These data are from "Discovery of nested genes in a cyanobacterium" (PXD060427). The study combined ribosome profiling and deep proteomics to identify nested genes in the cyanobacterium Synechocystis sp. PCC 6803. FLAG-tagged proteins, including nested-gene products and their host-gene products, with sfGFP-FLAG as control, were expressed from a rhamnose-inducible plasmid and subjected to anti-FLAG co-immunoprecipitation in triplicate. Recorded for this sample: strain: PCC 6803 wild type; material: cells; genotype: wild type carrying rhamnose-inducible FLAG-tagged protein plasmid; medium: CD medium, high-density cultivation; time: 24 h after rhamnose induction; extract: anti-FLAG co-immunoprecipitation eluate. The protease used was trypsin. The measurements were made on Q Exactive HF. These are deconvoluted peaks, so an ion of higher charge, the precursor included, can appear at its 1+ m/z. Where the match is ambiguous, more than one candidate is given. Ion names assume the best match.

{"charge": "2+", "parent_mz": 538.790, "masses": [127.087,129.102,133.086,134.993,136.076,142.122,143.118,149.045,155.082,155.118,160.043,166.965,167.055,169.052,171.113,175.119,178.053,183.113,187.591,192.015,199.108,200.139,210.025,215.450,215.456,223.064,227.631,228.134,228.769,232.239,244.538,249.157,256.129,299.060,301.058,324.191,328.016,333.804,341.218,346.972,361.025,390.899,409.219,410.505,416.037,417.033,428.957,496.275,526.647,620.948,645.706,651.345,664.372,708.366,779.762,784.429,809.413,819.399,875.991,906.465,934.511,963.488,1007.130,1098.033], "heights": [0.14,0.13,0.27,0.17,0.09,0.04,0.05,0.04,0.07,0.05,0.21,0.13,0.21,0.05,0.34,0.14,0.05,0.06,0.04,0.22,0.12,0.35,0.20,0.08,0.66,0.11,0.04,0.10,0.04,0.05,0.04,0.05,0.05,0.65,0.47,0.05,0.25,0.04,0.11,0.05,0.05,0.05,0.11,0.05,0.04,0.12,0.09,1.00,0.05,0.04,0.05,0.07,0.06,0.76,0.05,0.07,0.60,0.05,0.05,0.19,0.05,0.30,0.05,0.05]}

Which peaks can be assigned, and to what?
Y immonium = 136.076, a(2) = 143.118, b(2) = 171.113, y(1) = 175.119, internal GPT = 256.129, y(3) = 409.219, y(5) = 651.345, y(6) = 708.366, y(7) = 809.413, y(8) = 906.465, y(9) = 963.488

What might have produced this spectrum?
IGPTGLEYAR
How sure: 0.99

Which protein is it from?
Slr1923 protein (slr1923, P74473), residues 347 to 356.

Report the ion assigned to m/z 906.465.
m/z 906.465 is y(8): the last 8 residues (PTGLEYAR), charge 1+.

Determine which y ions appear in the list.
y1, y3, y5, y6, y7, y8 and y9.